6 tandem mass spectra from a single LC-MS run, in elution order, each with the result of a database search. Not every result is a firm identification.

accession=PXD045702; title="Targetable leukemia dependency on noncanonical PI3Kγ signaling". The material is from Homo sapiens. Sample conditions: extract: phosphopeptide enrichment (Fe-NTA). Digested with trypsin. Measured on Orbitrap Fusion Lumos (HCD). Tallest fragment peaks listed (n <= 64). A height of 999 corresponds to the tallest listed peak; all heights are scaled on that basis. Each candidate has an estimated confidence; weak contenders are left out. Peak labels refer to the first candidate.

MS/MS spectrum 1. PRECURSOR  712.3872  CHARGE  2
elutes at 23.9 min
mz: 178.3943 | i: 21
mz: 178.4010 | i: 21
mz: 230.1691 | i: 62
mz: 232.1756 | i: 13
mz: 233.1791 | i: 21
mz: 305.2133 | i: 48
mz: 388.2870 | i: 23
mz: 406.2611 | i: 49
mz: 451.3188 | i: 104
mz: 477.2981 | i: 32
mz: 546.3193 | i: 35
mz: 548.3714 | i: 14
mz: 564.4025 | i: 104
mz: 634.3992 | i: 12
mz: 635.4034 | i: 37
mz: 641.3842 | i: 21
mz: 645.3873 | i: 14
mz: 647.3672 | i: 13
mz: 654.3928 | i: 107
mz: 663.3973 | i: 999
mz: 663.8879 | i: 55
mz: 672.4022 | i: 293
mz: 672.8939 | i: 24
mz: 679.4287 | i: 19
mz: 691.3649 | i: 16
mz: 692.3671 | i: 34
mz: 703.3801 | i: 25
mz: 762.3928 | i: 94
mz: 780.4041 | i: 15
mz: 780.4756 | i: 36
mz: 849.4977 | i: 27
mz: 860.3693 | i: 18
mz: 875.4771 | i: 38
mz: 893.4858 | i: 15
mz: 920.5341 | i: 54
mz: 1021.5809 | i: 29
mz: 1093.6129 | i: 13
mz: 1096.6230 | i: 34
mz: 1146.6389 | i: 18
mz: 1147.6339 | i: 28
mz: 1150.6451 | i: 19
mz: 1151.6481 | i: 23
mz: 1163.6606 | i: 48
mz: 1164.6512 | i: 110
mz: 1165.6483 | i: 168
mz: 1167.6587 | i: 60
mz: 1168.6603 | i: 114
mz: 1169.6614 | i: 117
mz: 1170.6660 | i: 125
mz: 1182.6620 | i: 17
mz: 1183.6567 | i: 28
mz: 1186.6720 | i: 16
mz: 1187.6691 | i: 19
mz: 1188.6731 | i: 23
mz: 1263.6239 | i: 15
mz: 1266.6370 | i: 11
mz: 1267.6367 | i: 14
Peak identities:
305.21 cleaved tag
406.26 b_1
451.32 y_1
477.30 b_2
546.32 b_3-98
564.40 y_2
647.37 b_4-98
663.40 p-98^2
679.43 y_3
703.38 p-18^2
762.39 b_5-98
780.48 y_4
849.50 y_5-98
860.37 b_5
875.48 b_6-98
920.53 y_6-98
Match: (tmtpro)-TAS(ph)TDLK(tmtpro), confident, 98%
Backbone bonds with an ion: 6 of 6; From protein: Rab11 family-interacting protein 1 (RAB11FIP1, Q6WKZ4); Neutral mass: 1422.760 Da

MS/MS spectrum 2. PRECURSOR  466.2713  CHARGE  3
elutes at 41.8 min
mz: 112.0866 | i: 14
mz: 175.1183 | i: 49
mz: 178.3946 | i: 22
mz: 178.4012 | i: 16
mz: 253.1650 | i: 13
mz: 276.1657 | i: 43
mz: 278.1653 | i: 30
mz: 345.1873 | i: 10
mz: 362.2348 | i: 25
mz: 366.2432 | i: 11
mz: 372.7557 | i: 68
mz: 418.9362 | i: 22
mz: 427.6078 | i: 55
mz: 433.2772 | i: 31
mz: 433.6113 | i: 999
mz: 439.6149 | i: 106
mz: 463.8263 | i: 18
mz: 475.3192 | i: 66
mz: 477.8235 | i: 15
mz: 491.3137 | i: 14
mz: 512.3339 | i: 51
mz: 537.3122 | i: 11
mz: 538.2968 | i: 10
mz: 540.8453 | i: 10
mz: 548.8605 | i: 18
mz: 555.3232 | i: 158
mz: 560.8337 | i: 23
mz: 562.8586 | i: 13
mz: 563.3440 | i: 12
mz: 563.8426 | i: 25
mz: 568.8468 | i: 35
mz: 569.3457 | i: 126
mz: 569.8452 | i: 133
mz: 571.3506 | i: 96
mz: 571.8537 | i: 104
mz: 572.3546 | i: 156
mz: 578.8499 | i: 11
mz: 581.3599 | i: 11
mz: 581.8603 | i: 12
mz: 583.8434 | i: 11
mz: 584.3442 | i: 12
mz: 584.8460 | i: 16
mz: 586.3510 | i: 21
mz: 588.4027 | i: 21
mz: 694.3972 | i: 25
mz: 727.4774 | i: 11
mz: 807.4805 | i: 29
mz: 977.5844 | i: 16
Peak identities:
112.09 imm. R-17
175.12 y_1
276.17 y_2
278.17 y_5-98^2
345.19 y_3-98
362.23 b_1
372.76 b_4^2
433.61 p-98^3
475.32 b_2
477.82 b_6^2
512.33 b_7-98^2
555.32 y_5-98
562.86 b_8-98^2
588.40 b_3
727.48 b_4-17
Match: (tmtpro)-GILRPLS(ph)TR, confident, 99%
Backbone bonds with an ion: 7 of 8; From protein: Nucleolar complex protein 2 homolog (NOC2L, Q9Y3T9); Neutral mass: 1395.792 Da

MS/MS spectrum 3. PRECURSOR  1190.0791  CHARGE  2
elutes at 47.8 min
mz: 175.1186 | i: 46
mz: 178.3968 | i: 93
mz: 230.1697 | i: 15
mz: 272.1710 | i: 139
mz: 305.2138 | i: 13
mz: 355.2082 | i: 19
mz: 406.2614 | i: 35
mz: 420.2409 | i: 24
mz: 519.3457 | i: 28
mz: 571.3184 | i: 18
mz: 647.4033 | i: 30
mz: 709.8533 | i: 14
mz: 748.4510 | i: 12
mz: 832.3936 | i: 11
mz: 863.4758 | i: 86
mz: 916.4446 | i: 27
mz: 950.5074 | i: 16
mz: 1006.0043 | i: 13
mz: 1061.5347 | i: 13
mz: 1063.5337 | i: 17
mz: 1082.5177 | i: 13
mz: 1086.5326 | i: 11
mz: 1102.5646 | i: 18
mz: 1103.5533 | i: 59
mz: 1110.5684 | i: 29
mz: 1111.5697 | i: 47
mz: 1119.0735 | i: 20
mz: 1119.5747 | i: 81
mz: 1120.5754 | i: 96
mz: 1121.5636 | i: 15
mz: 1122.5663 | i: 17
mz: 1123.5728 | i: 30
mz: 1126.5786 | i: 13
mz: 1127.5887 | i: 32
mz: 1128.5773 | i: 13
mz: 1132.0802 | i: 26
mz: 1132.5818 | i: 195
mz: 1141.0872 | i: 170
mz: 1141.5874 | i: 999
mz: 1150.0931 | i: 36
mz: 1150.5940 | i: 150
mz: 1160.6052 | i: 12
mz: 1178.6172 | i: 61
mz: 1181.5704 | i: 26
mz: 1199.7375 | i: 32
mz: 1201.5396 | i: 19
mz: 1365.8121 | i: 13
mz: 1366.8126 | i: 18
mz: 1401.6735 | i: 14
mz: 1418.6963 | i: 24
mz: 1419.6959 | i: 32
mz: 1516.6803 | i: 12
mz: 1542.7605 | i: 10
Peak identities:
175.12 y_1
272.17 y_2
305.21 cleaved tag
355.21 y_3-98
406.26 b_1
519.35 b_2
647.40 b_3
709.85 y_12-98^2
748.45 b_4
863.48 b_5
950.51 b_6
1103.55 y_9-98
1141.09 p-98^2
1160.61 b_8-18
1178.62 b_8
1181.57 p-17^2
1201.54 y_9
1418.70 y_12-98
1419.70 y_12-98 iso1
1516.68 y_12
Match: (tmtpro)-TLQTDSIDSFETQRT(ph)PR, fairly confident, 90%
Backbone bonds with an ion: 9 of 16; From protein: Retinoblastoma-associated protein (RB1, P06400); Neutral mass: 2378.144 Da

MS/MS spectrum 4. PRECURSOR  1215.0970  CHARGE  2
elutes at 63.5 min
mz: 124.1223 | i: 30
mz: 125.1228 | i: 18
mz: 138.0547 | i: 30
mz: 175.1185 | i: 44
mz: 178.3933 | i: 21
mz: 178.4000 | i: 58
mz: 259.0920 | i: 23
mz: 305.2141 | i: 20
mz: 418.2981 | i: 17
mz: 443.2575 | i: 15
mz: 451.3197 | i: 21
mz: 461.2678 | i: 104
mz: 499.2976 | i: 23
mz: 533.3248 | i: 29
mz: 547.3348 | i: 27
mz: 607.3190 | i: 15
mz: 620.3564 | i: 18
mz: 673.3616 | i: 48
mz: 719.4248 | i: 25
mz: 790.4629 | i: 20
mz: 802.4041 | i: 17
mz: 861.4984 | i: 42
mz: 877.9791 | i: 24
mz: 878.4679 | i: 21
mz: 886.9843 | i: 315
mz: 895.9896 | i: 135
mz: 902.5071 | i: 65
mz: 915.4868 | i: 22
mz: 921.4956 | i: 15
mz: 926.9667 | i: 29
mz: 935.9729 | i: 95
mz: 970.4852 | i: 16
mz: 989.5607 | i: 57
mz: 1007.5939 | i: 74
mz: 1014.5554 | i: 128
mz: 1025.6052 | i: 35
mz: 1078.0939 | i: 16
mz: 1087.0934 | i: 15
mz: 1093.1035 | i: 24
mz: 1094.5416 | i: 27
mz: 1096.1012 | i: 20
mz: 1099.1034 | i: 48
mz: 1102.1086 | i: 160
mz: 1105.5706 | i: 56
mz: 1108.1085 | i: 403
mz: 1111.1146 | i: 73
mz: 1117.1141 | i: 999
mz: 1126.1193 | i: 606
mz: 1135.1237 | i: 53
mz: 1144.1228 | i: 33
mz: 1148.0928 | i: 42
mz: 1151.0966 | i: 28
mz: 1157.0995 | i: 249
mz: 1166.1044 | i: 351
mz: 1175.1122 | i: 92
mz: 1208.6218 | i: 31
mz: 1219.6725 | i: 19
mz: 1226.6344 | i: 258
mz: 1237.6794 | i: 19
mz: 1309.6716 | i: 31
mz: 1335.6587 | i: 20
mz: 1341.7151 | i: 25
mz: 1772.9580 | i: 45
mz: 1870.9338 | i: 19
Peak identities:
175.12 y_1
305.21 cleaved tag
461.27 b_2-98
499.30 y_5
673.36 y_7
802.40 y_8
886.98 y_17-98^2
915.49 y_9
926.97 y_17-18^2
935.97 y_17^2
970.49 y_18-98^2
1014.56 y_10
1105.57 b_7-98
1166.10 p-98^2
1208.62 y_12-18
1226.63 y_12
1309.67 y_13-98
1772.96 y_17-98
1870.93 y_17
Match: (tmtpro)-SS(ph)PPLRT(ph)PDVLESSGPAVR, fairly confident, 95%
Backbone bonds with an ion: 8 of 18; From protein: Ribosomal protein S6 kinase alpha-4 (RPS6KA4, O75676); Neutral mass: 2428.179 Da

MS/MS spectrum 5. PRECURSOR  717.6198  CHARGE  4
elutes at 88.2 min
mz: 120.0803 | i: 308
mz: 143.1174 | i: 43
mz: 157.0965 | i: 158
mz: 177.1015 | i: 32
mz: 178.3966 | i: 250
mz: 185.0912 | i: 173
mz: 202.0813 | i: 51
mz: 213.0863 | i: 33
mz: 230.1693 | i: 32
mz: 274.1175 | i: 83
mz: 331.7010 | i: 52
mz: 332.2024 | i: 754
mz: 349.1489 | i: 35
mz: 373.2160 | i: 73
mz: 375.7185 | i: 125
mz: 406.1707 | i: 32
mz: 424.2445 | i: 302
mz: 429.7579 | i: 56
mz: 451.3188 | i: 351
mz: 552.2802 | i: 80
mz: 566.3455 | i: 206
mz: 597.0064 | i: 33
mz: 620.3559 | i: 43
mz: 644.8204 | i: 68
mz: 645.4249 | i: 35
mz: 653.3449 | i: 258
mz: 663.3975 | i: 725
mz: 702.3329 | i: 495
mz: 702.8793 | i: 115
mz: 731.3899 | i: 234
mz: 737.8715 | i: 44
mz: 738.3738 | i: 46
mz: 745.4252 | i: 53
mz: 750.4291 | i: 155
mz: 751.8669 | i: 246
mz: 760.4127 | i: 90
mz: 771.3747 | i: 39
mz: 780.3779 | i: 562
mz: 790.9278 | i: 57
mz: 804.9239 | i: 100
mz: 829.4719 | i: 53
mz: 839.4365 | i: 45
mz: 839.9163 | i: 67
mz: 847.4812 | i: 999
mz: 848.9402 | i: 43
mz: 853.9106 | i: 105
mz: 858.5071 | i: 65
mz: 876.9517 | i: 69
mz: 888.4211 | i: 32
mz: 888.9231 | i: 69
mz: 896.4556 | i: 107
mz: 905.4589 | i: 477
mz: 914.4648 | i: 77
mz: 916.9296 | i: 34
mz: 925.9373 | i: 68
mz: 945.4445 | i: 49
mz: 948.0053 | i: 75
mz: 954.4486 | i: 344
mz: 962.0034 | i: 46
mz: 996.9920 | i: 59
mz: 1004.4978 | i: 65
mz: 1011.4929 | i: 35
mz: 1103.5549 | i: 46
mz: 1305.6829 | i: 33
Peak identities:
120.08 imm. F
157.10 internal-VG
185.09 internal-PS
202.08 internal-SGG
213.09 internal-PD
332.20 y_3^2
349.15 internal-GFSG
373.22 b_4-98^2
375.72 y_4^2
424.24 y_5^2
429.76 b_5-98^2
451.32 y_1
552.28 b_6^2
566.35 y_2
644.82 b_9^2
653.34 b_10-98^2
663.40 y_3
702.33 b_10^2
702.88 b_11-98^2
731.39 b_12-98^2
745.43 b_4-98
750.43 y_4
751.87 b_11^2
771.37 b_12-18^2
780.38 b_12^2
804.92 b_13-98^2
829.47 y_5-18
847.48 y_5
853.91 b_13^2
858.51 b_5-98
876.95 b_15-98^2
888.42 b_14-18^2
888.92 b_14-17^2
905.46 b_16-98^2
916.93 b_15-18^2
925.94 b_15^2
945.44 b_16-18^2
954.45 b_16^2
962.00 b_17-98^2
1103.55 b_6
1305.68 b_10-98
Match: (tmtpro)-RQSS(ph)IFGGADVGFSGGIPSPDK(tmtpro), tentative, 60%; or (tmtpro)-RQS(ph)SIFGGADVGFSGGIPSPDK(tmtpro), doubtful, 35%
From protein: UV radiation resistance-associated gene protein (UVRAG, Q9P2Y5); Neutral mass: 2866.450 Da

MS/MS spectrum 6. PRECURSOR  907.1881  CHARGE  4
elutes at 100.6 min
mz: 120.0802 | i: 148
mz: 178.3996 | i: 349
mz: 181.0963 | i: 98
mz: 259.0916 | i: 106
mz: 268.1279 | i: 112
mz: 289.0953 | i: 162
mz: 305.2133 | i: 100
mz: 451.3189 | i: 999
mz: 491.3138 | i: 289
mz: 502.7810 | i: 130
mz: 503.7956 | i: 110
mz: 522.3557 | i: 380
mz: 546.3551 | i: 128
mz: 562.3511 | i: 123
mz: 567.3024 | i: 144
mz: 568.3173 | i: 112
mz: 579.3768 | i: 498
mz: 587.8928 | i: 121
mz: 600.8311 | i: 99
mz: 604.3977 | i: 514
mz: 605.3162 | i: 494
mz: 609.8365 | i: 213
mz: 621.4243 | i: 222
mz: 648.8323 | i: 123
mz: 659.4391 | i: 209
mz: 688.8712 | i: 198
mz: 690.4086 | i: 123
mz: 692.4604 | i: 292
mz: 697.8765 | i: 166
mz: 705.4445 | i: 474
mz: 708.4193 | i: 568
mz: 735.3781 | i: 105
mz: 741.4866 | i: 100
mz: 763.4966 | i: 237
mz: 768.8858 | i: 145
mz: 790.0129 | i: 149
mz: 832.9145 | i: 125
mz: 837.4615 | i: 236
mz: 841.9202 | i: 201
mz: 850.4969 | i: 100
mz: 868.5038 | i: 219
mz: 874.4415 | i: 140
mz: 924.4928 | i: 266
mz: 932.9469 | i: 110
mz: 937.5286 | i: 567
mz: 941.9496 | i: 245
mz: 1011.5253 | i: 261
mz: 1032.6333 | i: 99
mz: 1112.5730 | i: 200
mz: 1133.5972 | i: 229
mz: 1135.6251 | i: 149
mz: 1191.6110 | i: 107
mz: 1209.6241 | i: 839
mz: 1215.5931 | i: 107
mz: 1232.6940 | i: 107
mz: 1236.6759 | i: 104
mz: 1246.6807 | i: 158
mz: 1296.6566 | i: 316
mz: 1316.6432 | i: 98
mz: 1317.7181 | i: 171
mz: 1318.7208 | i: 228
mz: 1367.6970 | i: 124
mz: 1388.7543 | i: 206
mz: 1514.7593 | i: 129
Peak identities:
120.08 imm. F
259.09 internal-EE
289.10 internal-C(cam)Q
305.21 cleaved tag
451.32 y_1
491.31 b_2
562.35 y_2-17
579.38 y_2
604.40 b_3
605.32 y_8^2
648.83 y_9^2
690.41 y_3-18
705.44 b_4
708.42 y_3
837.46 y_4
850.50 b_5-18
868.50 b_5
924.49 y_5
937.53 b_6-98
1011.53 y_6
1112.57 y_7
1135.63 b_8-98
1191.61 y_8-18
1209.62 y_8
1215.59 b_8-18
1236.68 b_9-98
1296.66 y_9
1316.64 b_9-18
1367.70 y_10
1514.76 y_11
Match: (tmtpro)-SVITYS(ph)PTTGTC(cam)QMSLFASPTSSEEQK(tmtpro), confident, 99%
Backbone bonds with an ion: 15 of 26; From protein: Centromere protein R (ITGB3BP, Q13352); Neutral mass: 3624.723 Da